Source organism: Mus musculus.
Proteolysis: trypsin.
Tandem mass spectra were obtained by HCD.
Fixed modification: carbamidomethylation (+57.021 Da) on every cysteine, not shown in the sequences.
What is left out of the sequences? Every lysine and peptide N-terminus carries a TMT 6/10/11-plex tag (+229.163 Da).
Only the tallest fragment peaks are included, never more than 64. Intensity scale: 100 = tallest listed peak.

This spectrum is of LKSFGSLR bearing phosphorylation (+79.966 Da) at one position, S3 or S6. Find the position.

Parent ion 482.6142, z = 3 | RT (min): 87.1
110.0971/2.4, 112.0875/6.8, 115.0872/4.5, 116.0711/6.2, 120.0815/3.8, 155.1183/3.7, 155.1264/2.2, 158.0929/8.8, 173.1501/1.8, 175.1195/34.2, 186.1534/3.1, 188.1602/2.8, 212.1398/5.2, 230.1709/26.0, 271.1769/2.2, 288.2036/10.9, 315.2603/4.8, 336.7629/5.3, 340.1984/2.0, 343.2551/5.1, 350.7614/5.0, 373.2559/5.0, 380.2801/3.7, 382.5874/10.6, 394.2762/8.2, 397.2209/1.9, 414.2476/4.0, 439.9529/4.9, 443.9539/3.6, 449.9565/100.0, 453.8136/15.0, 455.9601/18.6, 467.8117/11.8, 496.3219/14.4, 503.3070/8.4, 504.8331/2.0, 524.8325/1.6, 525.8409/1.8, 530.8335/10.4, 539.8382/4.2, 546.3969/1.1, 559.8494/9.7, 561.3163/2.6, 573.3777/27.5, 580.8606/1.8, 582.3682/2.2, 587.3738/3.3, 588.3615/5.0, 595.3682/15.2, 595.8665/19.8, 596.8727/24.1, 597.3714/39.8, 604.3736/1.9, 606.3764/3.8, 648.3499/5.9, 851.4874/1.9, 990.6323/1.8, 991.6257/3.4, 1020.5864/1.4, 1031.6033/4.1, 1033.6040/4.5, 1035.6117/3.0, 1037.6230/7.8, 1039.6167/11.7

The position is S6, as in LKSFGS[Phospho]LR. A fit to b3^2 at 394.2762, b4^2 at 467.8117 and b5^2 at 496.3219 is obtained with S6 and not with S3.

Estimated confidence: firm, 99%
Annotated peaks: 175.1195 y1, 288.2036 y2, 343.2551 b1, 350.7614 b2^2, 394.2762 b3^2, 467.8117 b4^2, 496.3219 b5^2, 158.0929 y1-NH3, 271.1769 y2-NH3, 414.2476 y4-H3PO4, 561.3163 y5-H3PO4, 648.3499 y6-H3PO4, 503.3070 y7-H3PO4^2, 530.8335 b6-H3PO4^2, 587.3738 b7-H3PO4^2, 315.2603 a1, 449.9565 p-H3PO4^3, 112.0875 immonium R-NH3, 120.0815 immonium F, 230.1709 tag ion